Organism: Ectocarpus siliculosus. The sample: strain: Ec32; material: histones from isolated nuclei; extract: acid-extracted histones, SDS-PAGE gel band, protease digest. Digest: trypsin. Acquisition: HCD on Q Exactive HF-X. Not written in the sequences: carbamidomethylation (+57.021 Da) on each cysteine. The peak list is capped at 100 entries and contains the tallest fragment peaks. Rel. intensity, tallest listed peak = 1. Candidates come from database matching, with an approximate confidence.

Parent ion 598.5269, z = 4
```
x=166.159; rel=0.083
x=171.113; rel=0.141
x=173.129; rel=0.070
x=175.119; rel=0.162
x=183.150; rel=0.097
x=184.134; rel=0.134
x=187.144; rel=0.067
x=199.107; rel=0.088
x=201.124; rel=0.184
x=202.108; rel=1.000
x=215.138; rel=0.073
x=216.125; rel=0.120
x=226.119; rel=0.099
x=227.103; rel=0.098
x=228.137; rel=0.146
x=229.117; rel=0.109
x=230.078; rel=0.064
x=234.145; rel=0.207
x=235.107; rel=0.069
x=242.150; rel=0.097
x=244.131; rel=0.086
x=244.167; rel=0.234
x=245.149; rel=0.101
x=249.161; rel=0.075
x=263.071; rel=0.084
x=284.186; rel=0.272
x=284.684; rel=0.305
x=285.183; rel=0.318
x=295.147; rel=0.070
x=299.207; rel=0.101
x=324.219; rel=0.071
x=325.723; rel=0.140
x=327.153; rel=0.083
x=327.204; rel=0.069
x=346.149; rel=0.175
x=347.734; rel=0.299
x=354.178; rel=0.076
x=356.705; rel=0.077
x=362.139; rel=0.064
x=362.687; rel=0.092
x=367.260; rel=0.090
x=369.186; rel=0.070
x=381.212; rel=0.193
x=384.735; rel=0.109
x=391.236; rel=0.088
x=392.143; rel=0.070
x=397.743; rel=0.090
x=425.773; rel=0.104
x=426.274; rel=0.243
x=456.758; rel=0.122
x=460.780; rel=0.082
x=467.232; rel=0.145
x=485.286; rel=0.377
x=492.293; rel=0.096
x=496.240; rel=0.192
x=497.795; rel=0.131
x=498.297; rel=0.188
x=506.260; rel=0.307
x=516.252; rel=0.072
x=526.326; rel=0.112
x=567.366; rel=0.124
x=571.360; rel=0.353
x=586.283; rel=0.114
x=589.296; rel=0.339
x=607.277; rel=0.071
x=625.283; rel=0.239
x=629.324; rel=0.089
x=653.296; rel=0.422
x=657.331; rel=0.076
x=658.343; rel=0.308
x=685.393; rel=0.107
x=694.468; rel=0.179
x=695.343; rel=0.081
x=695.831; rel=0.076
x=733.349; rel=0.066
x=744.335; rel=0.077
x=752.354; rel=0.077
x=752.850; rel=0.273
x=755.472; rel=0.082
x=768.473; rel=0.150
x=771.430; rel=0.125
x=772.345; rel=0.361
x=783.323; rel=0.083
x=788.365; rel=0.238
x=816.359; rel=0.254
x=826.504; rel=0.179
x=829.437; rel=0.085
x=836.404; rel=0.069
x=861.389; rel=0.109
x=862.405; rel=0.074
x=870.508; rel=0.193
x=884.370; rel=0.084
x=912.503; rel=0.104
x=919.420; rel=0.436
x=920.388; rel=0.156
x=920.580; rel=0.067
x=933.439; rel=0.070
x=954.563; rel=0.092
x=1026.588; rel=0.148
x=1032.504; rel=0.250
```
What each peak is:
  234.145 y2 +SK
  381.212 y3 +F
  496.240 y4 +D
  625.283 y5 +E
  772.345 y6 +F
  919.420 y7 +F
  1032.504 y8 +L
  695.343 y11++ +NDK
  752.850 y12++ +D
  788.365 y13++ +A
  391.236 b3 +KYV
  506.260 b4 +D
  653.296 b5 +M(+15.99)
  327.153 b5++
  816.359 b6 +Y
  607.277 y5-H2O
  744.335 y12-NH3++
  861.389 y14-NH3++
  589.296 b5-CH4SO
  362.139 internal-VDM(+15.99)
  392.143 internal-FED
Best match: KYVDM(+15.99)YADNDKLFFEDFSK
Confidence in the match: confident
Not ruled out: none in contention
Modified residues: oxidation on M5 | Molecular formula: C110H155N23O35S | Theoretical neutral mass: 2390.0777 Da | Precursor mass error: +0.3 ppm | Share of listed intensity explained: 29% | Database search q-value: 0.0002 | From protein: Cytochrome c peroxidase, mitochondrial (Esi_0009_0009, D8LTK5) | Location: 321-339 | Precursor neutral mass: 2390.078 Da